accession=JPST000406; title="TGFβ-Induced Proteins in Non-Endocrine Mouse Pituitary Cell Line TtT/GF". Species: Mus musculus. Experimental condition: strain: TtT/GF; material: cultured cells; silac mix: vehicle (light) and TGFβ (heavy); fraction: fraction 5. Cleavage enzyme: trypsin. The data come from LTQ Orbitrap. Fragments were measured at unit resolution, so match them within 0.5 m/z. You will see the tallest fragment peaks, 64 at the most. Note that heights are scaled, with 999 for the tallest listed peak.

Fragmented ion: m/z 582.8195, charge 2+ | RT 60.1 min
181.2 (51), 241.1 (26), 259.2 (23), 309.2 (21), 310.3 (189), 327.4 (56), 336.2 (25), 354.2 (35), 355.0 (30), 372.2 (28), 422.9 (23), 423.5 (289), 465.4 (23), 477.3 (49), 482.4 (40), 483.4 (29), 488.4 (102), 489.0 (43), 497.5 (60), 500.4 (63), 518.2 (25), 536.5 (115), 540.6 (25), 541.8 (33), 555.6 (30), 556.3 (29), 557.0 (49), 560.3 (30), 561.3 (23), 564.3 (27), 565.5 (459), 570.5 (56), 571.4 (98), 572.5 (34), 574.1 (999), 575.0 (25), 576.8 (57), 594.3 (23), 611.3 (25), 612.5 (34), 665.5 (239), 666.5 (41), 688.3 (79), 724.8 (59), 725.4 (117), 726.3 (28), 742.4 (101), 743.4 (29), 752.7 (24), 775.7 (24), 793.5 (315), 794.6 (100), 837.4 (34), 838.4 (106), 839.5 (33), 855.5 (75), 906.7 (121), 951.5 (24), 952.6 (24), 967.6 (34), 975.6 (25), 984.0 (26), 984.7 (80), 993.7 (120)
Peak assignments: y1 181.2, y2 310.3, y3 423.5, y4 536.5, y5 665.5, y6 793.5, y7 906.7, y8 993.7, b3 259.2, b5 500.4, b7 742.4, b8 855.5, b9 984.7, y8-H2O 975.6, y8-H2O^2 488.4, b3-H2O 241.1, b4-H2O 354.2, b5-H2O 482.4, b6-H2O 611.3, b7-NH3 725.4, b9-NH3 967.6, precursor-H2O^2 574.1, y5 M+1 666.5, b7-NH3 M+1 726.3, b7 M+1 743.4, y6 M+1 794.6
What it could be:
1) GNSLQEILER[Label:13C(6)] - very strong
Mods: a heavy SILAC label on R10 | Molecular formula: C42[13C]6H83N15O18 | Theoretical neutral mass: 1163.6242 Da | Mass error: +0.2 ppm | Cleavages seen: 8 of 9 | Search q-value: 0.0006 | Taxon: Mus musculus | Neutral mass: 1163.624 Da | Order not fixed by the main ion series: G1-N2